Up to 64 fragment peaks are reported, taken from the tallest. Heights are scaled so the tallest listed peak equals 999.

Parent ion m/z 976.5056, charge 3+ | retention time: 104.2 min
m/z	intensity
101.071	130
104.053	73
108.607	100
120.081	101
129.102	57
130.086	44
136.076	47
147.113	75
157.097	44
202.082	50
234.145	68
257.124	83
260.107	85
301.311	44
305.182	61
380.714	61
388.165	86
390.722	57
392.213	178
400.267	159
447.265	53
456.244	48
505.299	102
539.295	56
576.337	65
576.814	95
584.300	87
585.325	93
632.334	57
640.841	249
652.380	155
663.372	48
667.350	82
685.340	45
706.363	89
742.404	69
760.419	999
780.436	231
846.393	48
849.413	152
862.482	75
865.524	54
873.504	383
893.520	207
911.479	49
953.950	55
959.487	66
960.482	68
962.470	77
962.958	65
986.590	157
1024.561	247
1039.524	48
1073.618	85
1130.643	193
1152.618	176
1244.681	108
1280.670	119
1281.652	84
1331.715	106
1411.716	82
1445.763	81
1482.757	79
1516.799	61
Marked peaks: 101.07 -> immonium Q, 104.05 -> immonium M, 129.10 -> y1-18, 130.09 -> y1-17, 147.11 -> y1, 202.08 -> int. NS, 234.15 -> y2, 257.12 -> int. QQ, 260.11 -> int. MQ, 305.18 -> y3, 380.71 -> y8^2, 388.17 -> int. MQQ, 390.72 -> b7^2, 392.21 -> y4, 447.27 -> b8^2, 456.24 -> int. PSALS, 505.30 -> y5, 539.30 -> int. PDRAV, 576.34 -> y6, 576.81 -> b10^2, 632.33 -> b11-17^2, 640.84 -> b11^2, 652.38 -> b6, 663.37 -> y7, 667.35 -> int. PDRAVQ, 706.36 -> b12^2, 742.40 -> y8-18, 760.42 -> y8, 780.44 -> b7, 865.52 -> a8, 873.50 -> y9, 893.52 -> b8, 962.47 -> b18-18^2, 962.96 -> b18-17^2, 986.59 -> y10, 1024.56 -> b9, 1073.62 -> y11, 1130.64 -> y12, 1152.62 -> b10, 1244.68 -> y13, 1280.67 -> b11, 1331.72 -> y14, 1411.72 -> b12, 1445.76 -> y15, 1482.76 -> b13, 1516.80 -> y16
Plausible peptides:
  IPDRAVQLMQQMANSNGSILPSALSASK [0.99]
Formula: C123H211N37O41S2 | Theoretical neutral mass: 2926.5005 Da | Precursor mass error: -1.9 ppm | Explained intensity: 81% | Cleavages seen: 22 of 27 | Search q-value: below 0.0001 | Source protein: BAR/IMD domain-containing adapter protein 2 (Baiap2, Q8BKX1) | Location: 236-263 | Organism: Mus musculus | Stretches of unproven order: I1-V6

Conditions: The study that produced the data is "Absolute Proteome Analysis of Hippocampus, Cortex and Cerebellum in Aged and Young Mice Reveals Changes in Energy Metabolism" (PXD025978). Organism of origin: Mus musculus. Sample details: strain: C57BL/10J; extract: SDS lysate, MED FASP LysC and trypsin digest. Digestion: trypsin. Fragmentation was carried out by HCD, with Q Exactive HF as the instrument.